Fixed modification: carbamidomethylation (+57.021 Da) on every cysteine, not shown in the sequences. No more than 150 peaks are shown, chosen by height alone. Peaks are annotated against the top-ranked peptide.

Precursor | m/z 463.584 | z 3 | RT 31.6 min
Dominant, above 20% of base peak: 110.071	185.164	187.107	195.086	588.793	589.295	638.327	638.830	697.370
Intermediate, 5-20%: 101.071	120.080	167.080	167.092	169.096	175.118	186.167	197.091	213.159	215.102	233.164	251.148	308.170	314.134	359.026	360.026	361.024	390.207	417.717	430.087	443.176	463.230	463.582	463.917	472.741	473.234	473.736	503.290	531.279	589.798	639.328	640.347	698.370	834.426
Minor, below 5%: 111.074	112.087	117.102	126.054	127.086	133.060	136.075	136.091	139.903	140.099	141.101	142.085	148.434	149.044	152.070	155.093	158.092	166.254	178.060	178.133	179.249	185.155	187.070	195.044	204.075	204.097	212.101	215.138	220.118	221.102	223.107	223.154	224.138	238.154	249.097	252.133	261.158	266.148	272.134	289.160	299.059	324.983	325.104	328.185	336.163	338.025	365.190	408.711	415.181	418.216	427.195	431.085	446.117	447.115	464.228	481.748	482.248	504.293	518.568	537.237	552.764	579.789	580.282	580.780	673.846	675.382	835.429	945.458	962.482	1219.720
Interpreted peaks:
175.118	y1 +R
289.160	y2 +N
390.207	y3 +T
503.290	y4 +L
640.347	y5 +H
697.370	y6 +G
834.426	y7 +H
417.717	y7 2+
962.482	y8 +Q
481.748	y8 2+
531.279	y9 2+ +V
588.793	y10 2+ +D
638.327	y11 2+ +V
213.159	b2 +IV
328.185	b3 +D
158.092	y1-NH3
272.134	y2-NH3
408.711	y7-H2O 2+
945.458	y8-NH3
472.741	y8-H2O 2+
473.234	y8-NH3 2+
579.789	y10-H2O 2+
580.282	y10-NH3 2+
185.164	a2
463.582	prec 3+
167.092	int HG-CO
187.107	int VD-CO
195.086	int HG
215.102	int VD
215.138	int LT
223.154	int HL-CO
251.148	int HL
308.170	int GHL
365.190	int VQH
101.071	Q immonium
110.071	H immonium
112.087	R-NH3 immonium
111.074	H immonium M+1
186.167	a2 M+1
418.216	y7 2+ M+1
463.917	prec 3+ M+1
473.736	y8-NH3 2+ M+1
482.248	y8 2+ M+1
504.293	y4 M+1
580.780	y10-NH3 2+ M+1
589.295	y10 2+ M+1
589.798	y10 2+ M+2
638.830	y11 2+ M+1
639.328	y11 2+ M+2
698.370	y6 M+1
835.429	y7 M+1
Peptide call: IVDVQHGHLTNR - 0.99
Modifications: none; Calculated monoisotopic mass: 1387.7320 Da; Bond coverage: 11 of 11; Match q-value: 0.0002; From protein: Bm3952, isoform b (Bm1_41005, A0A0H5SCA5); Position in protein: 174-185; Neutral mass: 1387.730 Da; Order not fixed by the main ion series: none

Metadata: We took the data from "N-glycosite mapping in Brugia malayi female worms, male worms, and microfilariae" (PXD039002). The material is from Brugia malayi. Recorded for this sample: material: whole worms; time: adult female; treatment: PNGase F deglycosylation in 18O water; extract: total tryptic peptides (no enrichment). Proteins were subjected to digestion with trypsin. Instrument and fragmentation method: Q Exactive, HCD.